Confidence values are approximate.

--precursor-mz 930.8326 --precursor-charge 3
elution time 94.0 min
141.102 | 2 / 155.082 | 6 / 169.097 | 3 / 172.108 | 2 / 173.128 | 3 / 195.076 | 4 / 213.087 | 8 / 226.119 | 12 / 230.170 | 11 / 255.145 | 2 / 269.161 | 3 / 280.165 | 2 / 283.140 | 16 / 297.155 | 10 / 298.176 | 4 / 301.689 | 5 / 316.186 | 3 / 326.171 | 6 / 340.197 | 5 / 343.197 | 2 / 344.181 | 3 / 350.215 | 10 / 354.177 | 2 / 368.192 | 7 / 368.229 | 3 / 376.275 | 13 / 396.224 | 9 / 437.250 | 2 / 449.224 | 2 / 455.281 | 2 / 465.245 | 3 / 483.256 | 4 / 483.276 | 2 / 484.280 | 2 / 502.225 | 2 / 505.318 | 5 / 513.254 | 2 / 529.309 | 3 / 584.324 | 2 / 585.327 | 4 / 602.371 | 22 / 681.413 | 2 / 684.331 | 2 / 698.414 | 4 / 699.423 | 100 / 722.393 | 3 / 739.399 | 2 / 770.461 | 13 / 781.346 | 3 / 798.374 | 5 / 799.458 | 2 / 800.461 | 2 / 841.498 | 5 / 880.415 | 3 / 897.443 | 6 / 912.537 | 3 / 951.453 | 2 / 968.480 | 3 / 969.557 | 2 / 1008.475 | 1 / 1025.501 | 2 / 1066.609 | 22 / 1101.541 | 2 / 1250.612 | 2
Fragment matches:
376.275 → y1
505.318 → y2
602.371 → y3
301.689 → y3^2
699.423 → y4
350.215 → y4^2
770.461 → y5
841.498 → y6
912.537 → y7
969.557 → y8
1066.609 → y9
344.181 → b3
739.399 → b7
681.413 → y4-H2O
213.087 → b2-H2O
326.171 → b3-H2O
316.186 → a3
141.102 → int(PA-CO)
155.082 → int(PG)
169.097 → int(PA)
226.119 → int(PGA)
280.165 → int(SIP-H2O)
283.140 → int(PAN)
297.155 → int(PGAA)
298.176 → int(SIP)
368.192 → int(PGAAA)
396.224 → int(IPAN)
465.245 → int(PGAAAP)
483.256 → int(PANLS)
230.170 → cleaved tag
Possible sequences:
1) (ac)-TSIPANLSSNNVAGAATLPGAAAPPEK(tmt) | good
PTMs: acetylation on the N-terminus and a TMT 6/10/11-plex tag on K27; Elemental formula: C118[13C]4H201N32[15N]O41; Bonds covered: 11 of 26; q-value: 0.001; Source protein: non-specific serine/threonine protein kinase (fray, A0A126GUV7); Residues: 157-183; Neutral mass: 2789.476 Da; Residues whose order the peaks leave open: T1-I3, P4-L7, S8-L18

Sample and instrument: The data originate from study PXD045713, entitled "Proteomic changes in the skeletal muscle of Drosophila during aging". Organism of origin: Drosophila melanogaster. The sample: run type: fraction series; strain: w1118; material: thorax (skeletal muscle), male; mixed conditions: age 1 week and 8 weeks; fraction: 12. Protein digestion was performed with trypsin. Instrument and fragmentation method: Orbitrap Fusion, HCD.